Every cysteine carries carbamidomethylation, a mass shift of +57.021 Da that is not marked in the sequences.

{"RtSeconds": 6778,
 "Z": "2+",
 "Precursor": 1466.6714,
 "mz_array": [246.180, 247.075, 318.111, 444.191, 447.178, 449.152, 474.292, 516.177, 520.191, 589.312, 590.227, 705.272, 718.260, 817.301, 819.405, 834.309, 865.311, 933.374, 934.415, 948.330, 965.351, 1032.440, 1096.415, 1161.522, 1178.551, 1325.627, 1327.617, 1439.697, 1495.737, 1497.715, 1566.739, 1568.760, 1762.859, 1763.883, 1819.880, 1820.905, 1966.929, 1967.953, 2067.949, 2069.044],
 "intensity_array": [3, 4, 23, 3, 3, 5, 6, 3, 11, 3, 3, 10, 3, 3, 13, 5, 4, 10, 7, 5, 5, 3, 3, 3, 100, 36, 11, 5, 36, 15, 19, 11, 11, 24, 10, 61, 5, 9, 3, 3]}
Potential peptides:
1) DMAMASEETFGPVAGLFPFDTEDEVVK (99%)
Modified residues: none
Theoretical neutral mass: 2931.3194 Da
Intensity explained: 61%
Bond coverage: 15 of 26
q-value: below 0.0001
Protein's organism: Sordaria macrospora
Neutral mass: 2931.328 Da
Fragment annotation:
y2 246.180
y4 474.292
y5 589.312
y7 819.405
y10 1178.551
y11 1325.627
y13 1495.737
y14 1566.739
y16 1762.859
y17 1819.880
b2 247.075
b3 318.111
b4 449.152
b5 520.191
b8 865.311
y10-NH3 1161.522
b7-H2O 718.260
b9-H2O 948.330
internal PFDTED 705.272

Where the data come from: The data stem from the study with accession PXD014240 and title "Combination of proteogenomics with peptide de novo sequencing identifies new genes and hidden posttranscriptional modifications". Source organism: Sordaria macrospora. Experimental condition: strain: R19027 (wild type); genotype: wild type; genome: PRJNA391581; material: mycelium; time: 7 days; medium: BMM liquid medium; method: trypsin digestion, pH 8. Digestion: trypsin.